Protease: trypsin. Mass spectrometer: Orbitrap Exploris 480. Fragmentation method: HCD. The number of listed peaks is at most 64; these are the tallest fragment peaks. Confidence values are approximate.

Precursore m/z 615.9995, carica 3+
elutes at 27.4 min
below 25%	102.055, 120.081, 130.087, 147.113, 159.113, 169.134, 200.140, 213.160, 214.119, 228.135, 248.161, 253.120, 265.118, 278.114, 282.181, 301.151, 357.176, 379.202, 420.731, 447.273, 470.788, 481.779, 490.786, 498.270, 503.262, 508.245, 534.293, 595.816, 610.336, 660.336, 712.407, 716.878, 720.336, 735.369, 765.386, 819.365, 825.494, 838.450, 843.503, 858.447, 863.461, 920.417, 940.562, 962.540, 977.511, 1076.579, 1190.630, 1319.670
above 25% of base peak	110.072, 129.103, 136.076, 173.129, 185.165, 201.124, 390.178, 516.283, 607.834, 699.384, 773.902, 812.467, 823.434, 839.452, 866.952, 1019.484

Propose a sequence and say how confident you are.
{"LSVNLENVNKNLEMTK": "high, 99%"}

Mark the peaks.
102.055 imm. E; 129.103 y1-H2O+; 130.087 y1-NH3+; 147.113 y1+; 173.129 a2+; 201.124 b2+; 248.161 y2+; 282.181 b3-H2O+; 301.151 internal SVN; 357.176 internal NLE; 379.202 y3+; 508.245 y4+; 595.816 y10++; 660.336 y11++; 716.878 y12++; 735.369 y6+; 765.386 y13-NH3++; 773.902 y13++; 823.434 y14++; 863.461 y7+; 866.952 y15++; 977.511 y8+; 1076.579 y9+; 1190.630 y10+; 1319.670 y11+